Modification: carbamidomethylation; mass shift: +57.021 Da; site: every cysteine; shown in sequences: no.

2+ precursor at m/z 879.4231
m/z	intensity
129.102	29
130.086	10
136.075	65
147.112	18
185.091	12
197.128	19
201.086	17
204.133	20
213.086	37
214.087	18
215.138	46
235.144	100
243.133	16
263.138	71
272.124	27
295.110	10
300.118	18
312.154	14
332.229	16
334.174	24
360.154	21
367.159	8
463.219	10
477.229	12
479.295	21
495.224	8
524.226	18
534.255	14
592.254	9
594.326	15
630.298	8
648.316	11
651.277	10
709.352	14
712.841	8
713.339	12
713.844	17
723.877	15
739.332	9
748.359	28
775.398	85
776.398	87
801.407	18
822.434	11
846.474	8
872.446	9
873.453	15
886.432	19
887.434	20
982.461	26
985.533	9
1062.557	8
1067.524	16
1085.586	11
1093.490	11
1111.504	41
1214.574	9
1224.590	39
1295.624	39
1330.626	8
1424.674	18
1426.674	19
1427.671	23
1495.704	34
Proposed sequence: YVAEALECLDDFKGK (99%)
Calculated mass: 1756.8342 Da; Error: -1.4 ppm; Bond coverage: 13 of 14; Protein: WD and tetratricopeptide repeats protein 1 (WDTC1, Q8N5D0); Species: Homo sapiens
Ion assignments: 147.112 (y1) | 204.133 (y2) | 332.229 (y3) | 479.295 (y4) | 594.326 (y5) | 709.352 (y6) | 822.434 (y7) | 982.461 (y8) | 1111.504 (y9) | 1224.590 (y10) | 1295.624 (y11) | 648.316 (y11++) | 1424.674 (y12) | 712.841 (y12++) | 1495.704 (y13) | 748.359 (y13++) | 263.138 (b2) | 334.174 (b3) | 463.219 (b4) | 534.255 (b5) | 129.102 (y1-H2O) | 130.086 (y1-NH3) | 1093.490 (y9-H2O) | 235.144 (a2) | 201.086 (AE internal) | 215.138 (LE-CO internal) | 243.133 (LE internal) | 272.124 (AEA internal) | 136.075 (imm. Y) | 713.339 (y12++ M+1) | 713.844 (y12++ M+2)

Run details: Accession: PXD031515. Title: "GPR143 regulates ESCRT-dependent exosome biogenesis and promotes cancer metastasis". The specimen is from Homo sapiens. Instrument for these spectra: Q Exactive.